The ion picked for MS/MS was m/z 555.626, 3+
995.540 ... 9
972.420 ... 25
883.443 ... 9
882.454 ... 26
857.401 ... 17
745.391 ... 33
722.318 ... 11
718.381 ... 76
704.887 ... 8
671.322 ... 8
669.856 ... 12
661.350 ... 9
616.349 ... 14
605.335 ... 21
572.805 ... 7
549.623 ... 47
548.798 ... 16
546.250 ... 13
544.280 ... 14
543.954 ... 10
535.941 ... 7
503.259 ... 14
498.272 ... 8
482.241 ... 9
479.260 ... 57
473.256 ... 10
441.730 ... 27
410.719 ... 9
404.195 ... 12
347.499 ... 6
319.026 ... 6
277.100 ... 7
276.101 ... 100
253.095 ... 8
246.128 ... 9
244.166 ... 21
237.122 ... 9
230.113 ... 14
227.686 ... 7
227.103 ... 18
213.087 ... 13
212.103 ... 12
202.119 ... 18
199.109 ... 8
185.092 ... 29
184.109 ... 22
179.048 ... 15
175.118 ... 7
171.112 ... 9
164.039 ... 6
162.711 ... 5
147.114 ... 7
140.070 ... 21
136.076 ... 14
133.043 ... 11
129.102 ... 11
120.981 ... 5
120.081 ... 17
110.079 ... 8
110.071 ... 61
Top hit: QTPELTLHEIVC[+57.0215]PK (prob. 99%)
Calculated mass: 1663.8603 Da
Intensity explained: 57%
Protein match: ADAM DEC1 (ADAMDEC1, O15204)
Taxon: Homo sapiens
Measured neutral mass: 1663.856 Da
Order not fixed by the main ion series: Q1-T2
Ions assigned: y1 = 147.114, y2 = 244.166, y3 = 404.195, y4 = 503.259, y5 = 616.349, y6 = 745.391, y7 = 882.454, y7++ = 441.730, y8 = 995.540, y8++ = 498.272, y9++ = 548.798, y10++ = 605.335, y11++ = 669.856, y12++ = 718.381, y12+++ = 479.260, b2 = 230.113, y1-H2O = 129.102, y11-NH3++ = 661.350, b2-H2O = 212.103, b2-NH3 = 213.087, b10-H2O++ = 572.805, a2 = 202.119, p-H2O+++ = 549.623, TP-CO internal = 171.112, TP internal = 199.109, PE internal = 227.103, immonium H = 110.071, immonium C(cam) = 133.043

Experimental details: Species: Homo sapiens. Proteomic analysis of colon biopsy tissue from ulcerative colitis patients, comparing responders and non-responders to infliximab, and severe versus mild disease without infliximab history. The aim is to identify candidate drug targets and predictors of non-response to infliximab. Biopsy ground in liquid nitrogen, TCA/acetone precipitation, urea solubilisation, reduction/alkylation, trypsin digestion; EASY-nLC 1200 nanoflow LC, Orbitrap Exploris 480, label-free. The sample: material: colon biopsy tissue; clinical group: severe ulcerative colitis; treatment: none (no infliximab history). Peptides were generated by digestion with trypsin. Recorded with HCD fragmentation (instrument: Orbitrap Exploris 480).